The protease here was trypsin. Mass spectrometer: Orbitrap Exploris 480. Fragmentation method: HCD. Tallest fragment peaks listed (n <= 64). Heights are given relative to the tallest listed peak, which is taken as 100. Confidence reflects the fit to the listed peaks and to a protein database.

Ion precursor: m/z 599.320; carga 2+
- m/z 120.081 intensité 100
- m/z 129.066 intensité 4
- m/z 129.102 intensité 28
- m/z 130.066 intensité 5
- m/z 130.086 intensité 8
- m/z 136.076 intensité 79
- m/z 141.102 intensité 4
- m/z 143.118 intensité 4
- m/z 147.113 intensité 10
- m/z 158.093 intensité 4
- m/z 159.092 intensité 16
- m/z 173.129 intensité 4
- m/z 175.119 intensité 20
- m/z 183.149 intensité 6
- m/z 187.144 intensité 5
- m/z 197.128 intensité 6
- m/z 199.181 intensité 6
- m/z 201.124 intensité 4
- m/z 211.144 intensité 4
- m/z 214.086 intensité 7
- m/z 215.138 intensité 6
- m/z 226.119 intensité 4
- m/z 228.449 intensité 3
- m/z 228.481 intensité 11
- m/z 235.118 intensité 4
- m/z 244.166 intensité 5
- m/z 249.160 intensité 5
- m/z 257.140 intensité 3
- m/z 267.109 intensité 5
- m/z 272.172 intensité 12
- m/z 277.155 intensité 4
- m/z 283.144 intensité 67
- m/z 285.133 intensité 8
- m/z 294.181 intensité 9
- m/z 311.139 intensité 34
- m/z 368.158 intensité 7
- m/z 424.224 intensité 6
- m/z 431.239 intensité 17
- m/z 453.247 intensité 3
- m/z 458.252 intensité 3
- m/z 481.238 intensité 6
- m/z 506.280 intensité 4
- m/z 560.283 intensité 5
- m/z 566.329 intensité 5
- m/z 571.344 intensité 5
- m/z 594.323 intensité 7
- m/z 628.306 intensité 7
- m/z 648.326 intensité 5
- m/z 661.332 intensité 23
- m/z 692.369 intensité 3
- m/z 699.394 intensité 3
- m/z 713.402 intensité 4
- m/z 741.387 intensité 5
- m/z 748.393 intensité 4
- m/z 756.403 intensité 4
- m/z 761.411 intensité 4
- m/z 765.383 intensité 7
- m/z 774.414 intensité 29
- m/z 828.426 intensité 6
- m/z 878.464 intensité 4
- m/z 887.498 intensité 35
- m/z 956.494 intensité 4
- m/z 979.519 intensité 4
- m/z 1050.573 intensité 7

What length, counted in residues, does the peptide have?
9 residues long.

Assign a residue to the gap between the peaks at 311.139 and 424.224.
That is a gap of 113.085, so it matches leucine or isoleucine (L/I) (residue mass 113.084).

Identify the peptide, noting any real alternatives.
FYLLTEHFK (almost certain, 99%)

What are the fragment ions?
imm. F = 120.081, y_1-H2O = 129.102, y_1-NH3 = 130.086, imm. Y = 136.076, y_1 = 147.113, internal-LT-CO = 187.144, internal-LT-H2O = 197.128, internal-LT = 215.138, internal-HF-CO = 257.140, internal-EH = 267.109, y_2-NH3 = 277.155, a_2 = 283.144, internal-HF = 285.133, y_2 = 294.181, b_2 = 311.139, internal-TEH = 368.158, b_3 = 424.224, y_3 = 431.239, internal-LTEH = 481.238, y_4 = 560.283, y_5 = 661.332, y_6-H2O = 756.403, y_6 = 774.414, y_7 = 887.498

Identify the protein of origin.
Zinc finger protein 121 (ZNF121, P58317), residues 240 to 248.